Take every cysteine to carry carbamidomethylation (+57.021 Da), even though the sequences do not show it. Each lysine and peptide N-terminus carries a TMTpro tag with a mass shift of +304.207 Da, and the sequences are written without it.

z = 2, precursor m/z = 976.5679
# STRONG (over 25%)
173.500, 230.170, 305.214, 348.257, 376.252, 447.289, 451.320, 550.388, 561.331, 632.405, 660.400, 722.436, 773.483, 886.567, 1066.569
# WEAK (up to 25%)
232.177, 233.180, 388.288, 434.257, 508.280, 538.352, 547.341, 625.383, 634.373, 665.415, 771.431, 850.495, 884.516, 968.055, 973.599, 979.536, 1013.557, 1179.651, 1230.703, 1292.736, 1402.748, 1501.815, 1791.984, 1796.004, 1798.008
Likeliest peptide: AANVLLSEQGDVK (0.99)
Modifications: only the fixed ones | Formula: C73[13C]14H148N18[15N]4O27 | Calculated mass: 1951.1235 Da | Precursor error: -1.2 ppm | Explained intensity: 75% | Bond coverage: 12 of 12 | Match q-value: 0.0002 | Order taken from the database: none
Annotation:
- y1, 451.320
- b4, 660.400
- b5, 773.483
- y2, 550.388
- b3, 561.331
- b1, 376.252
- whole tag, 305.214
- b6, 886.567
- y7, 1066.569
- b2, 447.289
- a4, 632.405
- a1, 348.257
- y4, 722.436
- b11, 1402.748
- y8, 1179.651
- y3, 665.415
- y9, 1292.736
- b7, 973.599
- y5, 850.495
- y6, 979.536
- b9, 1230.703
- p-NH3 2+, 968.055
- b12, 1501.815
Probably co-isolated: ELSHLETTISSK (2+), giving y2 538.352, b2 547.341, y3 625.383, b3 634.373, b4 771.431, b5 884.516, b6 1013.557

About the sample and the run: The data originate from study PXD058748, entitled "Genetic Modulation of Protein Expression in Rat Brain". Taxonomy: Rattus norvegicus. Experimental condition: material: whole brain. Enzyme: trypsin. Precursors were fragmented using HCD; instrument: Orbitrap Fusion.